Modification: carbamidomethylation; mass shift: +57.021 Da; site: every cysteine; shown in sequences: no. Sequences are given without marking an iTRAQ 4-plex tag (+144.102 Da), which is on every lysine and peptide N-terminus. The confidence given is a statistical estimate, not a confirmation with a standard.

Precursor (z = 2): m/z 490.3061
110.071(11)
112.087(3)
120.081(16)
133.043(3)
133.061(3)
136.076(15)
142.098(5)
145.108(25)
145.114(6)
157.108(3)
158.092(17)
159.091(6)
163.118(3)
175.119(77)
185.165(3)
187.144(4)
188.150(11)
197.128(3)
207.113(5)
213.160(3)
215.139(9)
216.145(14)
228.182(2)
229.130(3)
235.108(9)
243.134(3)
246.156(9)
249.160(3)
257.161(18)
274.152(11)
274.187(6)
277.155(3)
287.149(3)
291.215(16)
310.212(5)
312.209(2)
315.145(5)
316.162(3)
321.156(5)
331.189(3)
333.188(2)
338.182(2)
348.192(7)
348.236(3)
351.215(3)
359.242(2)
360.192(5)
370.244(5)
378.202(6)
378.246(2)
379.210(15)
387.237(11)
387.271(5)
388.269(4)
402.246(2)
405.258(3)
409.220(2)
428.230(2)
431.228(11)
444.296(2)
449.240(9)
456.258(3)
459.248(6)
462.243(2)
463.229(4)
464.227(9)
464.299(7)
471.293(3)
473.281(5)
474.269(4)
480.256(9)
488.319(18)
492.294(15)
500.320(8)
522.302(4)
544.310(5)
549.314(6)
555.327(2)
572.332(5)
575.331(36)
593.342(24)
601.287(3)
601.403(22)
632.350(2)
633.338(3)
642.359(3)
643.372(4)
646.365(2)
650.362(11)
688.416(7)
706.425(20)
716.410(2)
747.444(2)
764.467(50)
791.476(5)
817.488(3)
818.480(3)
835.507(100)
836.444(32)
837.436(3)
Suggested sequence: AYLTIVR (confident, 99%)
PTMs: only the fixed ones; Calculated monoisotopic mass: 978.5984 Da; Precursor mass error: -0.8 ppm; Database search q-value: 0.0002; Source protein: Annexin A13 (Anxa13, Q99JG3); Taxon: Mus musculus; Residues the ladder does not order: none
Peak labels: 175.119 (y1), 274.187 (y2), 387.271 (y3), 488.319 (y4), 601.403 (y5), 764.467 (y6), 216.145 (b1), 379.210 (b2), 492.294 (b3), 593.342 (b4), 706.425 (b5), 157.108 (y1-H2O), 158.092 (y1-NH3), 257.161 (y2-NH3), 370.244 (y3-NH3), 471.293 (y4-NH3), 747.444 (y6-NH3), 575.331 (b4-H2O), 688.416 (b5-H2O), 188.150 (a1), 351.215 (a2), 464.299 (a3), 185.165 (int IV-CO), 187.144 (int LT-CO), 197.128 (int LT-H2O), 213.160 (int IV), 215.139 (int LT), 249.160 (int YL-CO), 277.155 (int YL), 360.192 (int YLT-H2O), 378.202 (int YLT), 112.087 (immonium R-NH3), 136.076 (immonium Y), 145.108 (tag ion)

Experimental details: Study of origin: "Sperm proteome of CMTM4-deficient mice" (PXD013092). Sample source (organism): Mus musculus. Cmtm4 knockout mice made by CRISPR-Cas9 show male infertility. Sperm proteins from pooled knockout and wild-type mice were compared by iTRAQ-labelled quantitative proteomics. Sample details: material: sperm; itraq mix: Cmtm4 knockout and wild type. Proteins were cut into peptides with trypsin. The experiment used Q Exactive as its mass spectrometer.